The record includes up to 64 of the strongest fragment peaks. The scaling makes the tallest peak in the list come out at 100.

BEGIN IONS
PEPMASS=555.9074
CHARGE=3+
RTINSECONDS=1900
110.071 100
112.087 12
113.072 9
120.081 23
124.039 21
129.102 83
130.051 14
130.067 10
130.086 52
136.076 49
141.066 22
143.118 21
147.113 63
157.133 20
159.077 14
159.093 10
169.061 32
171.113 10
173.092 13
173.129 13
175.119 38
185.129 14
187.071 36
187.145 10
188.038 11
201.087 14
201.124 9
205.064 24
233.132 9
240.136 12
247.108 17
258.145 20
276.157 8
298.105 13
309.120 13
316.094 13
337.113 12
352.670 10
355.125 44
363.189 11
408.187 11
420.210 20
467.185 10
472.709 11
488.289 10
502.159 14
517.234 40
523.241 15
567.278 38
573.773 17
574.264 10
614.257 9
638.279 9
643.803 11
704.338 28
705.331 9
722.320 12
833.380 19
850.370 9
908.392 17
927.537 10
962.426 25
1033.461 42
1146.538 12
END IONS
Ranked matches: {"EGEGM[Oxidation]IAEEHFGSEK": 0.99}
Elemental formula: C69H104N18O28S | Error: +0.9 ppm | Share of listed intensity explained: 66% | Backbone bonds with an ion: 11 of 14 | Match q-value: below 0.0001 | Organism: Oryctolagus cuniculus | Measured neutral mass: 1664.700 Da
Explained peaks: 147.113: y1, 276.157: y2, 363.189: y3, 420.210: y4, 567.278: y5, 704.338: y6, 352.670: y6²⁺, 833.380: y7, 962.426: y8, 1033.461: y9, 517.234: y9²⁺, 1146.538: y10, 573.773: y10²⁺, 187.071: b2, 129.102: y1-H2O, 130.086: y1-NH3, 258.145: y2-H2O, 130.067: y2-NH3²⁺, 173.092: y3-H2O²⁺, 408.187: y7-H2O²⁺, 472.709: y8-H2O²⁺, 169.061: b2-H2O, 298.105: b3-H2O, 355.125: b4-H2O, 502.159: b5-H2O, 159.077: a2, 157.133: int(IA-CO), 185.129: int(IA), 201.087: int(AE), 205.064: int(GM[Oxidation]), 110.071: imm H, 120.081: imm F

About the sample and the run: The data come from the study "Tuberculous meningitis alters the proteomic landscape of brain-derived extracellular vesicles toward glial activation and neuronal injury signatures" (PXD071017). Sample from Oryctolagus cuniculus. The digesting enzyme was trypsin. Which instrument? Orbitrap Exploris 240.